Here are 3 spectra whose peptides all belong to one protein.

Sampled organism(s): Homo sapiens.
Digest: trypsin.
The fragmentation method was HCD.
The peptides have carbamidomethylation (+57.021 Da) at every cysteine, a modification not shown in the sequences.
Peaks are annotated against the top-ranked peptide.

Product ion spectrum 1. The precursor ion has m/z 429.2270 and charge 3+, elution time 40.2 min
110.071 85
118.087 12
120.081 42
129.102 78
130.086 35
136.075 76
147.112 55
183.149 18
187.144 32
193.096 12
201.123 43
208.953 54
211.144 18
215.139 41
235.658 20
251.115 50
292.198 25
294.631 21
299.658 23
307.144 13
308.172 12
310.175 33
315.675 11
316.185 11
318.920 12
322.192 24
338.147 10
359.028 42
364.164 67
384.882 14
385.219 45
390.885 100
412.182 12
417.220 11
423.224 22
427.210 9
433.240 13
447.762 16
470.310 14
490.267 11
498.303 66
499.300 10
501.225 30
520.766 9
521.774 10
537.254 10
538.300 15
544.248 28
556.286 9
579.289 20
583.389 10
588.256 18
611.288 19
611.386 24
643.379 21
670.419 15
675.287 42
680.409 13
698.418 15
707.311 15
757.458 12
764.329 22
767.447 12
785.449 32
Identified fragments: y(1)+ +K (147.11) | y(2)+ +C (307.14) | y(3)+ +G (364.16) | y(4)+ +H (501.23) | y(4)++ (251.12) | y(5)+ +S (588.26) | y(5)++ (294.63) | y(6)+ +S (675.29) | y(6)++ (338.15) | y(10)+++ (390.89) | b(3)+ +DLR (385.22) | b(4)+ +I (498.30) | b(5)+ +I (611.39) | b(6)+ +S (698.42) | b(7)+ +S (785.45) | b(9)++ +HG (490.27) | y(1)-H2O+ (129.10) | y(1)-NH3+ (130.09) | y(9)-NH3++ (520.77) | b(6)-H2O+ (680.41) | b(7)-H2O+ (767.45) | a(2)+ (201.12) | a(4)+ (470.31) | a(5)+ (583.39) | a(6)+ (670.42) | a(7)+ (757.46) | precursor-H2O+++ (423.22) | H immonium (110.07)
Suggested sequence: DLRIISSHGCK
Confidence: high, 99%

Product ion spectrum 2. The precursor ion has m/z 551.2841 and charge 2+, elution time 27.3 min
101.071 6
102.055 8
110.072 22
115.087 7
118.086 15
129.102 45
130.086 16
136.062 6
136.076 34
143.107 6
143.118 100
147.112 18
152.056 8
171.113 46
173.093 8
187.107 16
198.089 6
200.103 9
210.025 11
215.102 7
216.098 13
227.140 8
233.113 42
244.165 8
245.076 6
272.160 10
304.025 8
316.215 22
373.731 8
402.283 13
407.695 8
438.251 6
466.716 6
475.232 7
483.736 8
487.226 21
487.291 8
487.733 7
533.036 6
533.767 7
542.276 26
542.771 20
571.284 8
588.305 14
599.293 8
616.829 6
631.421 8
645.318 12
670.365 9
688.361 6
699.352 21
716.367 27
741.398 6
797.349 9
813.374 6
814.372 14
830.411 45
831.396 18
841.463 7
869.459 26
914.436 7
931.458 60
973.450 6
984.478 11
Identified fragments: y(1)+ +V (118.09) | y(2)+ +D (233.11) | y(5)+ +RAQ (588.31) | y(6)+ +Q (716.37) | y(7)+ +N (830.41) | y(8)+ +T (931.46) | b(2)+ +GL (171.11) | b(3)+ +T (272.16) | b(6)+ +NQR (670.37) | b(7)+ +A (741.40) | b(8)+ +Q (869.46) | b(9)+ +D (984.48) | y(2)-H2O+ (215.10) | y(5)-NH3+ (571.28) | y(8)-NH3+ (914.44) | b(9)-H2O++ (483.74) | a(2)+ (143.12) | a(3)+ (244.17) | a(8)+ (841.46) | precursor-H2O++ (542.28) | precursor-NH3++ (542.77) | int(TN-H2O) (198.09) | int(AQ) (200.10) | int(TN) (216.10) | Q immonium (101.07)
Suggested sequence: GLTNQRAQDV
Confidence: high, 99%

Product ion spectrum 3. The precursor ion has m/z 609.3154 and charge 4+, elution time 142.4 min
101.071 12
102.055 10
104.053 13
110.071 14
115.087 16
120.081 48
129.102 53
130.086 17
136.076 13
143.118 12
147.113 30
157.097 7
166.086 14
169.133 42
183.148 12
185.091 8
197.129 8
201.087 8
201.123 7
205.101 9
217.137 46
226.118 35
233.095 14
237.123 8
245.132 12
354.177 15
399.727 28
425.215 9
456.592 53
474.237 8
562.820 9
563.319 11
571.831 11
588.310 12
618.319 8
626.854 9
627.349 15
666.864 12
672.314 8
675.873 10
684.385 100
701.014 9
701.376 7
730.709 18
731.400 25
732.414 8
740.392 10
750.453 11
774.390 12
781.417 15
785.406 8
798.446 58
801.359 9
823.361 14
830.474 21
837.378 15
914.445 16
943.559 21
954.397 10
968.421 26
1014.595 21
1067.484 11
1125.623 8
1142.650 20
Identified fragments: y(1)+ +K (147.11) | y(5)+ (618.32) | y(6)+ +I (731.40) | y(7)+ +V (830.47) | y(8)+ +L (943.56) | y(9)+ +A (1014.60) | y(10)+ +Q (1142.65) | y(10)++ (571.83) | y(12)++ +PQ (684.39) | y(12)+++ (456.59) | y(19)+++ (730.71) | y(20)+++ +M (774.39) | b(2)+ +IM (245.13) | b(7)+ (837.38) | b(8)+ +M (968.42) | b(9)+ +V (1067.48) | y(1)-H2O+ (129.10) | y(1)-NH3+ (130.09) | y(10)-NH3+ (1125.62) | y(10)-H2O++ (562.82) | y(10)-NH3++ (563.32) | y(11)-H2O++ (626.85) | y(11)-NH3++ (627.35) | y(12)-NH3++ (675.87) | a(2)+ (217.14) | int(VP-CO) (169.13) | int(VP) (197.13) | int(PQ) (226.12) | int(PQQ) (354.18) | int(PQQA) (425.22) | int(KN(deam)MV) (474.24) | Q immonium (101.07) | E immonium (102.06) | M immonium (104.05) | F immonium (120.08)
Suggested sequence: IMDSFKN(deam)MVPQQALVIREGEK
Confidence: fairly high, 95%

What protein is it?
Sodium/potassium-transporting ATPase subunit alpha-2 (ATP1A2, P50993).

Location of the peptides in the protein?
GLTNQRAQDV (60-69), IMDSFKNMVPQQALVIREGEK (155-175), DLRIISSHGCK (200-210).

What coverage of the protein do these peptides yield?
42 of 1020 residues covered (4%).